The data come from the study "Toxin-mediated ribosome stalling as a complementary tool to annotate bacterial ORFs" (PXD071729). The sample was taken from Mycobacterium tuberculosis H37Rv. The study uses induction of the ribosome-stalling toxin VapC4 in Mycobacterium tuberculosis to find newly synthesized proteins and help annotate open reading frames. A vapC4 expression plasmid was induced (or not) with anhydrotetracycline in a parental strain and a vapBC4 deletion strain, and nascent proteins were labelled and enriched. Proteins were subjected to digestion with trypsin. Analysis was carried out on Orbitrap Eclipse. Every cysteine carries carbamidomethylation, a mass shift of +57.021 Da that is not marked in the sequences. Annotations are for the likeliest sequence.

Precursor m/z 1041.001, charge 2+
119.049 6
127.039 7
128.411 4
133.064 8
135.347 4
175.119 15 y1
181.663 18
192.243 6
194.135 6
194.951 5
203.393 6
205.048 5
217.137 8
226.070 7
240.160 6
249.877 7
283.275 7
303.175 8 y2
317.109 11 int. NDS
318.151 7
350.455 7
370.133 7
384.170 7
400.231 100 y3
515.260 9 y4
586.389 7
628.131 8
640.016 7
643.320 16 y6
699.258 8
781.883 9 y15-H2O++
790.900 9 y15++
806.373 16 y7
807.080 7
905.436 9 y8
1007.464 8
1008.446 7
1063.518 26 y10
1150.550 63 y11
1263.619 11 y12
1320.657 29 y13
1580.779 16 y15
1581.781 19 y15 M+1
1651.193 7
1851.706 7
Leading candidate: IANDSPYGLSGTVYGADPQR - 0.99
Formula: C90H137N25O32
Theoretical neutral mass: 2079.9861 Da
Intensity explained: 64%
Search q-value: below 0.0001
Protein match: Probable aldehyde dehydrogenase NAD dependent AldA (Aldehyde dehydrogenase [NAD+]) (aldA, I6X9R9)